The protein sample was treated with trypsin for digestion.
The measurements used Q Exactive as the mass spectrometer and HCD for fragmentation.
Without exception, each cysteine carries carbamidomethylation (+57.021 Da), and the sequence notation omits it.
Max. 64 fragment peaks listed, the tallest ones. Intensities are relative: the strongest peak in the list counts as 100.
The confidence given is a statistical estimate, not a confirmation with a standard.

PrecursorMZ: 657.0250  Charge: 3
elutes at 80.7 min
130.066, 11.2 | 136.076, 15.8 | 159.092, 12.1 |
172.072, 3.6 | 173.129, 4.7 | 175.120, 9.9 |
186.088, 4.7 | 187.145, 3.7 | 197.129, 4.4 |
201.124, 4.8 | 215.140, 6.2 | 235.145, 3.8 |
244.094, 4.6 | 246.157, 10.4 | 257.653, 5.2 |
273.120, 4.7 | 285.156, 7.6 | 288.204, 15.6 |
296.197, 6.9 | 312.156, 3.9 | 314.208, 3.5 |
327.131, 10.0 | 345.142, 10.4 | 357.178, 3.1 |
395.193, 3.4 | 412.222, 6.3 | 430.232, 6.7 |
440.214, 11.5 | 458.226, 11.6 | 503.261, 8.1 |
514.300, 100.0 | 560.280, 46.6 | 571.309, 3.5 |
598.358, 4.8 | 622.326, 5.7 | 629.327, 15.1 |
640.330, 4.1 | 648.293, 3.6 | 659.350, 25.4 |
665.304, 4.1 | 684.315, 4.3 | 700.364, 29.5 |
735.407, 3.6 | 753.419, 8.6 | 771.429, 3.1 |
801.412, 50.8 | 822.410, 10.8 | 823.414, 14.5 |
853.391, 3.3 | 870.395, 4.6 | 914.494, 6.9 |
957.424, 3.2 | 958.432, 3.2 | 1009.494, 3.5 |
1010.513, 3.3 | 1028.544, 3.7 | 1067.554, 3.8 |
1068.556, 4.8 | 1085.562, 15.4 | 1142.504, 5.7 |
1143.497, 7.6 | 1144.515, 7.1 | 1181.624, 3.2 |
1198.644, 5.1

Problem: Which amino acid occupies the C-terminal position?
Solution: Arginine, R.

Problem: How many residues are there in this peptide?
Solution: A total of 19 residues.

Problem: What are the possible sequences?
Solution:
1. AGDTIITVIGNLTADPELR, almost certain, 99%

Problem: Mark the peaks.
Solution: 172.07 (internal GN), 173.13 (internal TV-CO), 175.12 (y1), 187.15 (internal TI-CO), 197.13 (internal TI-H2O), 201.12 (internal TV), 215.14 (internal TI), 244.09 (b3), 257.65 (y4^2), 285.16 (internal IGN), 288.20 (y2), 296.20 (internal ITV-H2O), 314.21 (internal ITV), 327.13 (b4-H2O), 345.14 (b4), 430.23 (a5), 440.21 (b5-H2O), 458.23 (b5), 514.30 (y4), 571.31 (b6), 629.33 (y5), 700.36 (y6), 753.42 (b8-H2O), 771.43 (b8), 801.41 (y7), 914.49 (y8), 1028.54 (y9), 1067.55 (y10-H2O), 1068.56 (y10-H2O isotope), 1085.56 (y10), 1181.62 (y11-NH3), 1198.64 (y11)

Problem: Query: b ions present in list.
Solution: b3, b4, b5, b6 and b8.